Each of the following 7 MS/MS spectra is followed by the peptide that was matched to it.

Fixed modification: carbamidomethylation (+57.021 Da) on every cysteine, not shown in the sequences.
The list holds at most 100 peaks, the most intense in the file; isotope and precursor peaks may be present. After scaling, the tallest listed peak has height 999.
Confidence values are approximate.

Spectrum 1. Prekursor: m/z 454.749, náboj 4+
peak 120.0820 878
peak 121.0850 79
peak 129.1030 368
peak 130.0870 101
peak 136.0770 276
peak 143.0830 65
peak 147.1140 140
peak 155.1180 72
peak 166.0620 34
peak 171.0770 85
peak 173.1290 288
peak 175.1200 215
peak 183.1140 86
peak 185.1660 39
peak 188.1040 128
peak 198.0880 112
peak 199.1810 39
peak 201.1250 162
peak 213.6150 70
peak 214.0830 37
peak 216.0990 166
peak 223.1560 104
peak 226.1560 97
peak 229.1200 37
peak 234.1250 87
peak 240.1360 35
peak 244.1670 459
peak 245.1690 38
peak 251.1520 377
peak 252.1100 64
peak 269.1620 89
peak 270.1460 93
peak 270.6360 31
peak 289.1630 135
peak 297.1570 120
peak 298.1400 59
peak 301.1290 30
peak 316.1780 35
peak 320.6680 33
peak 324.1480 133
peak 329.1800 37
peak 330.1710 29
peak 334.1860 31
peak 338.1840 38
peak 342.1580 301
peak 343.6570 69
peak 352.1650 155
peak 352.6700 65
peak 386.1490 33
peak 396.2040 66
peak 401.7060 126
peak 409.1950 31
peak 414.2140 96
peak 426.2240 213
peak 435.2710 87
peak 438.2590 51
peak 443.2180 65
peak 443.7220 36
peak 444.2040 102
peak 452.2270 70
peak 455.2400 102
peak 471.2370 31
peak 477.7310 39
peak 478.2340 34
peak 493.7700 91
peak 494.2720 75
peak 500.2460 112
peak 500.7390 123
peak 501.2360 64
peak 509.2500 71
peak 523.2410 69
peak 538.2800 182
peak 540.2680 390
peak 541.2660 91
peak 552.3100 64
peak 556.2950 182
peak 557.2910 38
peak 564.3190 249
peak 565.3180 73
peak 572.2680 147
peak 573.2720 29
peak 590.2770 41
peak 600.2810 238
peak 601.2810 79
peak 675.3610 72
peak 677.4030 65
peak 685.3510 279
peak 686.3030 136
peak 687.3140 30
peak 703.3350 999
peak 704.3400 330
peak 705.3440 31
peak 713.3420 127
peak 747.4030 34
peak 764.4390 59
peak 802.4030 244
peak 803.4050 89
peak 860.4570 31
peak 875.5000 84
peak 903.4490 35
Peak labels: 147.1140: y1 | 244.1670: y2 | 747.4030: y6 | 875.5000: y7 | 438.2590: y7^2 | 552.3100: y9^2 | 251.1520: b2 | 414.2140: b3 | 471.2370: b4 | 600.2810: b5 | 557.2910: b14^3 | 129.1030: y1-H2O | 130.0870: y1-NH3 | 226.1560: y2-H2O | 493.7700: y8-H2O^2 | 396.2040: b3-H2O | 223.1560: a2 | 501.2360: int EKEN | 120.0820: imm(F) | 136.0770: imm(Y) | 121.0850: imm(F) M+1 | 245.1690: y2 M+1 | 494.2720: y8-H2O^2 M+1 | 601.2810: b5 M+1
Proposed peptides:
1. LHYGELVEKENFLPK - 99%

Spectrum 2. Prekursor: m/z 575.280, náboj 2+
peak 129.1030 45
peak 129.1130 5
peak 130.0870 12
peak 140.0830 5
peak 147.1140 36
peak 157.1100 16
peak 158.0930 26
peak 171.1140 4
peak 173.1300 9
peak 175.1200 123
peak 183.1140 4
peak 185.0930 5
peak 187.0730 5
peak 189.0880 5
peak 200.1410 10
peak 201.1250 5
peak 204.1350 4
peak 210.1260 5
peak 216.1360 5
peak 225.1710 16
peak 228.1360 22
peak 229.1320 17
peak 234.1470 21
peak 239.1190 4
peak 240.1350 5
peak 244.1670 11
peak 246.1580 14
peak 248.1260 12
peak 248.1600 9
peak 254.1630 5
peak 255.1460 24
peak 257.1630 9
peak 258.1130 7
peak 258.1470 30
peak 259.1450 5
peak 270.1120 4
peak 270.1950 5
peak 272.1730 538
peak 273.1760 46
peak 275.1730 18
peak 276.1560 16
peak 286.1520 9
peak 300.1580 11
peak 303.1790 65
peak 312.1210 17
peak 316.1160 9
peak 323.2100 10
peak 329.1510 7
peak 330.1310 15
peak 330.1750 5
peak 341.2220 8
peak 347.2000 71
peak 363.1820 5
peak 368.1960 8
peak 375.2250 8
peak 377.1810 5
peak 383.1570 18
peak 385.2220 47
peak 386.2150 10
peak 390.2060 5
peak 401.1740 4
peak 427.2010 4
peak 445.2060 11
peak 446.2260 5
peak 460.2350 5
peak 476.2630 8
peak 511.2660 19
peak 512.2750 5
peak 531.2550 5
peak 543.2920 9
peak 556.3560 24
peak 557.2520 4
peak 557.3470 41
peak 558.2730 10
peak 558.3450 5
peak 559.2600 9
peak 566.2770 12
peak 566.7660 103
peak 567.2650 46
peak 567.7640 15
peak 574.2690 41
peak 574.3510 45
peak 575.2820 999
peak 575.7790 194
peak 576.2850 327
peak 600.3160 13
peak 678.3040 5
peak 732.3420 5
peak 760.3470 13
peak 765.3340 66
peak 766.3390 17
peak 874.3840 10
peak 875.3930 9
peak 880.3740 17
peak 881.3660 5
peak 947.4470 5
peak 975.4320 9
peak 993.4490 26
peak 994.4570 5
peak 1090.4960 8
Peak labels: 175.1200: y1 | 390.2060: y3 | 678.3040: y6 | 765.3340: y7 | 880.3740: y8 | 993.4490: y9 | 270.1950: b2 | 385.2220: b3 | 543.2920: b5 | 600.3160: b6 | 760.3470: b7 | 874.3840: b8 | 975.4320: b9 | 157.1100: y1-H2O | 158.0930: y1-NH3 | 259.1450: y2-NH3 | 368.1960: b3-NH3 | 129.1130: a1 | 947.4470: a9 | 566.2770: precursor-H2O^2 | 566.7660: precursor-NH3^2 | 575.2820: precursor^2 | 567.2650: precursor-NH3^2 M+1 | 567.7640: precursor-NH3^2 M+2 | 575.7790: precursor^2 M+1 | 766.3390: y7 M+1 | 875.3930: b8 M+1 | 994.4570: y9 M+1
Proposed peptides:
1. RLDSAGCNTR - 99%

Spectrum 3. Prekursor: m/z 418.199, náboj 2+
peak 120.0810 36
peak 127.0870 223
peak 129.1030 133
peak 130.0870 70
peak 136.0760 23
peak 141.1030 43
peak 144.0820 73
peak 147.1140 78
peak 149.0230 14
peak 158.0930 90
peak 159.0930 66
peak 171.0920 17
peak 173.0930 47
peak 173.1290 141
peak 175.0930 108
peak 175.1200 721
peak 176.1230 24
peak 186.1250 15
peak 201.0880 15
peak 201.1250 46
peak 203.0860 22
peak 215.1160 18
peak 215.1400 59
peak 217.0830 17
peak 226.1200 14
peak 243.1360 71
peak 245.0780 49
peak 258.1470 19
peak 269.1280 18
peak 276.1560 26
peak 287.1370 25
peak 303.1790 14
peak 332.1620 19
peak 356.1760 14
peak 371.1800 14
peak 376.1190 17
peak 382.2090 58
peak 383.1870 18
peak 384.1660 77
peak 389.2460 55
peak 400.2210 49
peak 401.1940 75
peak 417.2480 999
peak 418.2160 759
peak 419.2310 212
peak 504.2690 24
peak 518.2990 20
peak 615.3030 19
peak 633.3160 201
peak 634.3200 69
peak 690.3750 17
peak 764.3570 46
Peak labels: 147.1140: y1 | 276.1560: y2 | 389.2460: y3 | 504.2690: y4 | 633.3160: y5 | 764.3570: y6 | 203.0860: b2 | 129.1030: y1-H2O | 130.0870: y1-NH3 | 258.1470: y2-H2O | 615.3030: y5-H2O | 175.0930: a2 | 376.1190: int MED | 634.3200: y5 M+1
Proposed peptides:
1. AMEDLEK - 99%

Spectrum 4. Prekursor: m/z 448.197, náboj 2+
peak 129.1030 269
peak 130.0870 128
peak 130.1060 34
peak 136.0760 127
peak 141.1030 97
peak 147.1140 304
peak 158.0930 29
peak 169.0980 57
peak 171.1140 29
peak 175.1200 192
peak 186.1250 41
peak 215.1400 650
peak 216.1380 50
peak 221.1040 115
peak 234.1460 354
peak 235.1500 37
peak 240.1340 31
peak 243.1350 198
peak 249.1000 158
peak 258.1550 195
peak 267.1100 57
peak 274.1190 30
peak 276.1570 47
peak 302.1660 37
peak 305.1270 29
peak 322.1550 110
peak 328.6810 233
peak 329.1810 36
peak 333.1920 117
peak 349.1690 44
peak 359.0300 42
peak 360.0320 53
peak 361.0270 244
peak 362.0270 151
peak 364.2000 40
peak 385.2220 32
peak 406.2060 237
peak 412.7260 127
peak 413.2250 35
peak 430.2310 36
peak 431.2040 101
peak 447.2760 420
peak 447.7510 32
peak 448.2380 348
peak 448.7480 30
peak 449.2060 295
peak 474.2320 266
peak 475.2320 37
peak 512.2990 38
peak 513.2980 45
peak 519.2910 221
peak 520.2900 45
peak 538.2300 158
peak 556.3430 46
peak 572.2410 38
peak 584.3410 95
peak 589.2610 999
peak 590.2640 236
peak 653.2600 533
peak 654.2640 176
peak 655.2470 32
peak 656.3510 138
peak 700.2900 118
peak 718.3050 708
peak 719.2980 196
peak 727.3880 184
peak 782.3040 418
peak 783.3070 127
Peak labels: 175.1200: y1 | 322.1550: y2 | 538.2300: y4 | 653.2600: y5 | 782.3040: y6 | 243.1350: b2 | 158.0930: y1-NH3 | 258.1550: y2-CH4SO | 305.1270: y2-NH3 | 474.2320: y4-CH4SO | 589.2610: y5-CH4SO | 718.3050: y6-CH4SO | 215.1400: a2 | 475.2320: y4-CH4SO M+1 | 590.2640: y5-CH4SO M+1 | 654.2640: y5 M+1 | 783.3070: y6 M+1
Proposed peptides:
1. IEDSEM(ox)R - 99%

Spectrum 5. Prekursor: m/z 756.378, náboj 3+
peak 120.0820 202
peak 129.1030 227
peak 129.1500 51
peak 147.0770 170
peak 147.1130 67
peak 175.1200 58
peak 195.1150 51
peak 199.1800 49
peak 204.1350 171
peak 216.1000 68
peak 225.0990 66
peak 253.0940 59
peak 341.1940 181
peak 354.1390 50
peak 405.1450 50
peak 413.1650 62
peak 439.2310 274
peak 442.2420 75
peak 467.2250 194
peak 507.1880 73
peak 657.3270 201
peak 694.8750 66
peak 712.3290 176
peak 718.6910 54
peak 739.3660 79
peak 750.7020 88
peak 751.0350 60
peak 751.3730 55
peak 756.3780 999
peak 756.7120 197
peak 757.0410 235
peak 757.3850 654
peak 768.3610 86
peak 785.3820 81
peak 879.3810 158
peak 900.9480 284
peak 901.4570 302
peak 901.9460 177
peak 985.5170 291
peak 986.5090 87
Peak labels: 147.1130: y1 | 204.1350: y2 | 341.1940: y3 | 442.2420: y4 | 657.3270: y6 | 785.3820: y7 | 985.5170: y9 | 694.8750: y12^2 | 900.9480: y16^2 | 467.2250: b4 | 879.3810: b8 | 129.1030: y1-H2O | 768.3610: y7-NH3 | 439.2310: a4 | 750.7020: precursor-NH3^3 | 756.3780: precursor^3 | 216.1000: int QS | 225.0990: int DH-CO | 253.0940: int DH | 354.1390: int TDH | 413.1650: int PEAD | 120.0820: imm(F) | 751.0350: precursor-NH3^3 M+1 | 751.3730: precursor-NH3^3 M+2 | 756.7120: precursor^3 M+1 | 757.0410: precursor^3 M+2 | 901.4570: y16^2 M+1
Proposed peptides:
1. ITDHPEADKFQSLQSQTHGK - 90%

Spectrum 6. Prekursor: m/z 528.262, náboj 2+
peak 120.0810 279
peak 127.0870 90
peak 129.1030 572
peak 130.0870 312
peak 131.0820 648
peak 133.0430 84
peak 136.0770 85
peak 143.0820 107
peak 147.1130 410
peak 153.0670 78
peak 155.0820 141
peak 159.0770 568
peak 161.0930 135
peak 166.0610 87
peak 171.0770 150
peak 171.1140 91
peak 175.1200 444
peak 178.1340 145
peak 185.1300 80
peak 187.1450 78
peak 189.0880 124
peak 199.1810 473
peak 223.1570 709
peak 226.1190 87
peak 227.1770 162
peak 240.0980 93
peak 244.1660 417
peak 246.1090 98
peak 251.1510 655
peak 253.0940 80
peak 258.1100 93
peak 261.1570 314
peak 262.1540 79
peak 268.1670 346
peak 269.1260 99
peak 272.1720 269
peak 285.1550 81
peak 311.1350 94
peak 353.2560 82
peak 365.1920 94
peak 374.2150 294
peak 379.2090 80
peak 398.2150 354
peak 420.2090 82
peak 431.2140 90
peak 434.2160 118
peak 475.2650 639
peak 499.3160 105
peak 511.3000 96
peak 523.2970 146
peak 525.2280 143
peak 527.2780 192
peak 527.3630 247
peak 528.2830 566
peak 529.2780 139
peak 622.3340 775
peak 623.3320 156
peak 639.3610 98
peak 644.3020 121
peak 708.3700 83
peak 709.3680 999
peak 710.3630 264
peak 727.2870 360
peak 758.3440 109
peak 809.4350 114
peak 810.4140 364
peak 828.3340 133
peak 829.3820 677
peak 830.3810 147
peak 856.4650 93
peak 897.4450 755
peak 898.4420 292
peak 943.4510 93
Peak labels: 175.1200: y1 | 374.2150: y4 | 475.2650: y5 | 622.3340: y6 | 709.3680: y7 | 810.4140: y8 | 897.4450: y9 | 159.0770: b2 | 246.1090: b3 | 131.0820: a2 | 120.0810: imm(F) | 623.3320: y6 M+1 | 898.4420: y9 M+1
Proposed peptides:
1. SASTSFTGAAR - 99%

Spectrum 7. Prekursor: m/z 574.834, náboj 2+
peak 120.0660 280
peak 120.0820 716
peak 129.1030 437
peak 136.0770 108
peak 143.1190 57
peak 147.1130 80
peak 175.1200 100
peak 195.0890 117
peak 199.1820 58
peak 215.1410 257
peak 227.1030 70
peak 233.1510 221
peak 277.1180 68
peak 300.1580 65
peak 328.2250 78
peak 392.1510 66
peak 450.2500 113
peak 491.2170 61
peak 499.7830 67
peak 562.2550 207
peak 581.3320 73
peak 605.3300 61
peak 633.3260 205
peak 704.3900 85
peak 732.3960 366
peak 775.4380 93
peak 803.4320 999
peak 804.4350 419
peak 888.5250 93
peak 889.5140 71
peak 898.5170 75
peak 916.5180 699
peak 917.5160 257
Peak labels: 120.0660: y1 | 233.1510: y2 | 633.3260: b5 | 732.3960: b6 | 803.4320: b7 | 916.5180: b8 | 215.1410: y2-H2O | 328.2250: y3-H2O | 450.2500: b8-NH3^2 | 605.3300: a5 | 775.4380: a7 | 888.5250: a8 | 277.1180: int EF | 491.2170: int DEFV | 120.0820: imm(F) | 804.4350: b7 M+1 | 917.5160: b8 M+1
Proposed peptides:
1. KIDEFVALLT - 99%

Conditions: The sample originates from Arabidopsis thaliana. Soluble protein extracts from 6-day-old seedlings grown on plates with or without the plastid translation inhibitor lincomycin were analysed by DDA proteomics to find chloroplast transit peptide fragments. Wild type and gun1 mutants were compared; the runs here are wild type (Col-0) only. Protease for the digest: trypsin. What were the spectra measured on? Q Exactive.